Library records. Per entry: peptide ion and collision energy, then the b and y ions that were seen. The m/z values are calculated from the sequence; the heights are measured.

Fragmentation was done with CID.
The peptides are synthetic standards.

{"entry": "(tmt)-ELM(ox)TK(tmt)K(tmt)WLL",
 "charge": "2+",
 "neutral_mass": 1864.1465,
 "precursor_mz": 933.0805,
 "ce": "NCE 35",
 "ms2": [[359.21, 130, "b_1"], [472.30, 110, "b_2"], [539.32, 20, "b_5^2"], [573.39, 120, "y_5^2"], [619.33, 50, "b_3"], [623.92, 60, "y_6^2"], [697.44, 40, "y_7^2"], [717.95, 280, "b_6^2"], [720.38, 40, "b_4"], [753.98, 400, "y_8^2"], [788.52, 200, "y_4"], [810.99, 599, "b_7^2"], [867.53, 999, "b_8^2"], [1077.64, 60, "b_5"], [1145.78, 90, "y_5"], [1246.83, 120, "y_6"], [1393.86, 60, "y_7"], [1506.95, 40, "y_8"]]}

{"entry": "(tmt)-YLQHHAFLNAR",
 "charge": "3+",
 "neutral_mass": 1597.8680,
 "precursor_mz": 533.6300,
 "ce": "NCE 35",
 "ms2": [[175.12, 20, "y_1"], [246.16, 10, "y_2"], [360.20, 30, "y_3"], [386.22, 100, "b_4^2"], [393.23, 30, "b_1"], [414.73, 779, "y_7^2"], [454.75, 639, "b_5^2"], [473.28, 150, "y_4"], [483.26, 130, "y_8^2"], [490.27, 450, "b_6^2"], [506.32, 110, "b_2"], [547.29, 20, "y_9^2"], [563.80, 80, "b_7^2"], [603.83, 70, "y_10^2"], [620.35, 699, "y_5"], [634.38, 370, "b_3"], [677.37, 80, "b_9^2"], [691.39, 999, "y_6"], [712.89, 40, "b_10^2"], [771.44, 749, "b_4"], [828.45, 170, "y_7"], [908.49, 10, "b_5"], [965.51, 10, "y_8"]]}

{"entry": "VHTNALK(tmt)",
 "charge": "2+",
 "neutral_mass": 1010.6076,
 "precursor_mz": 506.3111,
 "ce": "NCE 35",
 "ms2": [[237.13, 509, "b_2"], [262.13, 30, "b_5^2"], [338.18, 180, "b_3"], [376.28, 430, "y_1"], [388.25, 50, "y_5^2"], [452.23, 130, "b_4"], [456.78, 320, "y_6^2"], [489.36, 999, "y_2"], [523.26, 160, "b_5"], [560.40, 120, "y_3"], [636.35, 250, "b_6"], [674.44, 310, "y_4"], [775.49, 829, "y_5"]]}